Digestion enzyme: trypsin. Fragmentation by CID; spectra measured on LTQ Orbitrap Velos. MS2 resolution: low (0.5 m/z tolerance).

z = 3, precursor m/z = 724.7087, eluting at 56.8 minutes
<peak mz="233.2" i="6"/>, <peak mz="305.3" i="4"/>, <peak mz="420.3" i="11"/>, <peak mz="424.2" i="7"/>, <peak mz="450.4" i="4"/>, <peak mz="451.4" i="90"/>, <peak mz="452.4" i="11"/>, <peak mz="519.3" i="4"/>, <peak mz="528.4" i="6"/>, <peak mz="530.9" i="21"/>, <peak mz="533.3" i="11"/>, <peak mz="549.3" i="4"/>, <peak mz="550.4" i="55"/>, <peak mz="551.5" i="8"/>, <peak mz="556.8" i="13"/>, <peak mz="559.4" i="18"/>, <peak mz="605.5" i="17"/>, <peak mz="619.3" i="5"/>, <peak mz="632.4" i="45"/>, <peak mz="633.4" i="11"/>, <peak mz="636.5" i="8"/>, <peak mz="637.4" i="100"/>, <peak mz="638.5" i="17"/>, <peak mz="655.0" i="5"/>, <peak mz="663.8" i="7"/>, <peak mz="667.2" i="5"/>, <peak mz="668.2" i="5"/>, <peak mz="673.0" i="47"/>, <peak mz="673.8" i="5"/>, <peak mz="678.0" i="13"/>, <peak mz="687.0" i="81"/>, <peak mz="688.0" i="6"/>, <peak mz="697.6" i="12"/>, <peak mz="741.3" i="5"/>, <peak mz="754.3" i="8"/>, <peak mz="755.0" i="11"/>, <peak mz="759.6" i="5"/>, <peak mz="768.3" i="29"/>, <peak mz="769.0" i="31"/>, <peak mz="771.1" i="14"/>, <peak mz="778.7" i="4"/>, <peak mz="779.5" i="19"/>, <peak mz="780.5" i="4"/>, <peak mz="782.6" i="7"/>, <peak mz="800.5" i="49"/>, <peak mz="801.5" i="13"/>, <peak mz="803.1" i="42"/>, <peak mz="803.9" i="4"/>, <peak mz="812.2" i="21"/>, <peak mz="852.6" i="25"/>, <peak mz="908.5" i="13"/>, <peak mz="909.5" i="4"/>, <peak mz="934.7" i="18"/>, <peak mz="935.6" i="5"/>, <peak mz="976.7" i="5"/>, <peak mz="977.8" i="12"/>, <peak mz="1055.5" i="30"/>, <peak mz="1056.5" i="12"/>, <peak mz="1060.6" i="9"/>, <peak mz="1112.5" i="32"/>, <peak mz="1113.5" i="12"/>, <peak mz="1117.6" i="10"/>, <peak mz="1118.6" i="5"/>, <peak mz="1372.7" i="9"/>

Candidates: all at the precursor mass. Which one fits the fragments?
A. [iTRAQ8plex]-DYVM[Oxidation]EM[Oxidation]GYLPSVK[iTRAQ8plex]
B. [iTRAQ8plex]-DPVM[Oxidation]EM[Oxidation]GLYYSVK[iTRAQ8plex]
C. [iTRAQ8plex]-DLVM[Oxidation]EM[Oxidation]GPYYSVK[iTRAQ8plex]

Candidate C, [iTRAQ8plex]-DLVM[Oxidation]EM[Oxidation]GPYYSVK[iTRAQ8plex].

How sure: firm, 99%
Assigned peaks: 451.4 y1, 550.4 y2, 637.4 y3, 800.5 y4, 1060.6 y6, 530.9 y6 2+, 1117.6 y7, 559.4 y7 2+, 697.6 y9 2+, 771.1 y10 2+, 420.3 b1, 533.3 b2, 632.4 b3, 779.5 b4, 908.5 b5, 1055.5 b6, 528.4 b6 2+, 1112.5 b7, 556.8 b7 2+, 605.5 b8 2+, 1372.7 b9, 687.0 b9 2+, 768.3 b10 2+, 812.2 b11 2+, 782.6 y4-H2O, 519.3 b6-H2O 2+, 678.0 b9-H2O 2+, 759.6 b10-H2O 2+, 803.1 b11-H2O 2+, 852.6 b12-H2O 2+, 452.4 y1 isotope, 551.5 y2 isotope, 633.4 b3 isotope, 638.5 y3 isotope, 780.5 b4 isotope, 801.5 y4 isotope, 909.5 b5 isotope, 1056.5 b6 isotope, 1113.5 b7 isotope, 1118.6 y7 isotope